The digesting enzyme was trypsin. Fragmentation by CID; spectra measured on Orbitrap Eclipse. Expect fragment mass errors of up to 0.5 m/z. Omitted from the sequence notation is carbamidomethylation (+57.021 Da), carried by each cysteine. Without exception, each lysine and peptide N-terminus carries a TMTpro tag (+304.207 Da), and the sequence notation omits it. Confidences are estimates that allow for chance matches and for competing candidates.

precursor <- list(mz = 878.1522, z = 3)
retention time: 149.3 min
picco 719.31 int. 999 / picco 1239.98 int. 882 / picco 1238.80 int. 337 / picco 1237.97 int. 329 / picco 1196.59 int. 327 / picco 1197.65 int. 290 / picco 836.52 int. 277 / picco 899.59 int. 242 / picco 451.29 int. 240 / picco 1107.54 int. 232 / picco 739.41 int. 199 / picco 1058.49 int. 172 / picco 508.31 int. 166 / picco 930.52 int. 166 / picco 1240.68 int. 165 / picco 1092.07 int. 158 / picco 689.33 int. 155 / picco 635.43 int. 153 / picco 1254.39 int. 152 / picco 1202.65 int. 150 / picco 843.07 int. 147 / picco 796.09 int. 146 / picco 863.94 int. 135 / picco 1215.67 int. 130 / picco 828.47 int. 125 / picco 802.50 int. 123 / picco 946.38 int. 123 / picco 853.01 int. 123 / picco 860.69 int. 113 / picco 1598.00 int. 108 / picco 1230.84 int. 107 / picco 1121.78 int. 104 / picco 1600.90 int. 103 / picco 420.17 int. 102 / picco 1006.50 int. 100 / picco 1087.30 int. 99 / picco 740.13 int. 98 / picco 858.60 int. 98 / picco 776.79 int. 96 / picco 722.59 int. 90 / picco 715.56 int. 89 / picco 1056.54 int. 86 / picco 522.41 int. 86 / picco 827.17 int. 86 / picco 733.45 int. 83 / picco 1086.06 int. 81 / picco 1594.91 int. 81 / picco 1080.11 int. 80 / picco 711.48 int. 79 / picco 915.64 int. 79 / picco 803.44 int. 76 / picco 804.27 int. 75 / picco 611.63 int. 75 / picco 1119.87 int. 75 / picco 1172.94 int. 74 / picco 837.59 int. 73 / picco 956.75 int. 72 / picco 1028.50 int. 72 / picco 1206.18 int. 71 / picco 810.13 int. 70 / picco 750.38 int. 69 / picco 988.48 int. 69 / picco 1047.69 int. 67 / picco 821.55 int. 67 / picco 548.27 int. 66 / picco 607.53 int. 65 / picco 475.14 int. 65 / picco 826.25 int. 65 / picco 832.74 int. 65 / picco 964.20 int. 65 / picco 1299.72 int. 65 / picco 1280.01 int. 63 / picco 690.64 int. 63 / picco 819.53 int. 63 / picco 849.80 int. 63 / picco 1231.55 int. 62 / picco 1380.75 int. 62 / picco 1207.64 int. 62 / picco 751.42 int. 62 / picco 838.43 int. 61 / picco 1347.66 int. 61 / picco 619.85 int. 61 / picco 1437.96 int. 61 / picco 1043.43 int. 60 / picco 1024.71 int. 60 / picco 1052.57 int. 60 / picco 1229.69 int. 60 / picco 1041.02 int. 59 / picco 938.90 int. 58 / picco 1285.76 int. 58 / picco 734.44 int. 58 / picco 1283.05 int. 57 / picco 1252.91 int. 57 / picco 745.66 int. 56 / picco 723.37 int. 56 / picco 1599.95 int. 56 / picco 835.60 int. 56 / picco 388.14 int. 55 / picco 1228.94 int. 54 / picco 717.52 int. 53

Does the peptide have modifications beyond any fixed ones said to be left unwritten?
The answer is no.

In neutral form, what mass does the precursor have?
Evaluating 3 × (m/z − 1.00728) gives 2631.435 Da.

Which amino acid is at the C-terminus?
Lysine, K.

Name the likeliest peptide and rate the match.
{"DITSDTSGDFRNALLSLAK": "firm"}

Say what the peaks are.
b1 (420.17) | y1 (451.29) | y2 (522.41) | y3 (635.43) | y10(2+) (719.31) | y4 (722.59) | b11(2+) (750.38) | y11(2+) (776.79) | y12-H2O(2+) (796.09) | y5 (835.60) | b5 (836.52) | b5 isotope (837.59) | b13(2+) (843.07) | b7-H2O (1006.50) | b7 (1024.71) | b17(2+) (1056.54) | y18(2+) (1107.54) | b9 (1196.59) | b9 isotope (1197.65)

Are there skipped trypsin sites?
1 altogether: after R11.

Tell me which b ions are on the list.
b1, b5, b7, b9, b11, b13 and b17.

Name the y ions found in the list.
y1, y2, y3, y4, y5, y10, y11 and y18.

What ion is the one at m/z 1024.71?
m/z 1024.71 is due to b7, that is, the first 7 residues (DITSDTS), charge 1+.